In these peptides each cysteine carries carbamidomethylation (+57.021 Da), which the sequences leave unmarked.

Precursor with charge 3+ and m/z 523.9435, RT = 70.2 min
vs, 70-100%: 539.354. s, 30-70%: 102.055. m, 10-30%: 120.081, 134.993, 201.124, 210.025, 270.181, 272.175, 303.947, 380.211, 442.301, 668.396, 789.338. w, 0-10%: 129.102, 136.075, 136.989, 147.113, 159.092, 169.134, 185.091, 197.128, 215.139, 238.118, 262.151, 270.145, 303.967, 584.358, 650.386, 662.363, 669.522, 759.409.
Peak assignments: y1 +K = 147.113, y4 +PVV = 442.301, y5 +P = 539.354, y5++ = 270.181, y6 +E = 668.396, b7 = 789.338, y1-H2O = 129.102, y6-H2O = 650.386, a2 = 272.175, int PV-CO = 169.134, int PV = 197.128, imm. E = 102.055, imm. W = 159.092
Assignment: WIGSETDLEPPVVK
Estimated confidence: 90%
Could also be: none in contention
Modified residues: none | Monoisotopic mass: 1568.8086 Da | Error: +0.0 ppm | Bonds covered: 5 of 13 | Organism: Mus musculus | Order not shown by the fragments: W1-D7, P11-V13

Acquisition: Sample species: Mus musculus. Experimental condition: strain: mHippoE-2; material: hippocampal cell line lysate; extract: RNA pulldown, streptavidin-agarose, biotin elution. Proteins were subjected to digestion with trypsin. The mass spectrometer used for acquisition was Q Exactive HF.